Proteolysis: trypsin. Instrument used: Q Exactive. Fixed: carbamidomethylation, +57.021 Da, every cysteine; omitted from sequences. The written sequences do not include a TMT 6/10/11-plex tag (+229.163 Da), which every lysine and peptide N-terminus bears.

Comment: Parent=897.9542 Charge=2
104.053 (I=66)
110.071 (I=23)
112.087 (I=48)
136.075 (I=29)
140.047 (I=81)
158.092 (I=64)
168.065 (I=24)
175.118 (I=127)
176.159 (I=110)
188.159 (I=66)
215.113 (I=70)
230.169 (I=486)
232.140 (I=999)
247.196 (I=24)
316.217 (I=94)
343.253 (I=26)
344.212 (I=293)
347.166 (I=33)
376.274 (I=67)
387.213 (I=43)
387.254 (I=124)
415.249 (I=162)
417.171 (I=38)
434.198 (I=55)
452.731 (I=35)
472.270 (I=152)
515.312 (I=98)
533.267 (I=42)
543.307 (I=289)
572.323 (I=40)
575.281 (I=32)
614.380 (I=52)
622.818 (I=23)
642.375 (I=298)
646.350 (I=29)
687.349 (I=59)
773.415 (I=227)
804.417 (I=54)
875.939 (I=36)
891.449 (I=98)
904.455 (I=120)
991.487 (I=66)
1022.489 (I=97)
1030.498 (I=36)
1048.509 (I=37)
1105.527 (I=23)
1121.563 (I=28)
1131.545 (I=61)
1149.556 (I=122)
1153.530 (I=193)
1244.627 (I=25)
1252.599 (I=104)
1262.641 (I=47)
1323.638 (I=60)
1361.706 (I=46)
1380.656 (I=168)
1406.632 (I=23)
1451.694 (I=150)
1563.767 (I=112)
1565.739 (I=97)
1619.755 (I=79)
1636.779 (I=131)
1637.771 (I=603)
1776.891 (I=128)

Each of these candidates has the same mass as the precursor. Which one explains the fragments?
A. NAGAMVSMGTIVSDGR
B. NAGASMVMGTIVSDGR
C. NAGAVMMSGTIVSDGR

Answer: C, NAGAVMMSGTIVSDGR. Matched b and y ions: 24 for A, 21 for B and 27 for C.

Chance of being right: 99%
Annotation: y1 +R (175.118) | y2 +G (232.140) | y3 +D (347.166) | y4 +S (434.198) | y5 +V (533.267) | y6 +I (646.350) | y8 +GT (804.417) | y9 +S (891.449) | y10 +M (1022.489) | y11 +M (1153.530) | y12 +V (1252.599) | y13 +A (1323.638) | y14 +G (1380.656) | y15 +A (1451.694) | b1 +N (344.212) | b2 +A (415.249) | b3 +G (472.270) | b4 +A (543.307) | b5 +V (642.375) | b6 +M (773.415) | b7 +M (904.455) | b8 +S (991.487) | b9 +G (1048.509) | b10 +T (1149.556) | b11 +I (1262.641) | b12 +V (1361.706) | b14 +SD (1563.767) | y1-NH3 (158.092) | y2-NH3 (215.113) | y4-NH3 (417.171) | b9-H2O (1030.498) | b10-H2O (1131.545) | b11-H2O (1244.627) | a1 (316.217) | a2 (387.254) | a4 (515.312) | a5 (614.380) | a10 (1121.563) | immonium M (104.053) | immonium R-NH3 (112.087) | intact tag (230.169)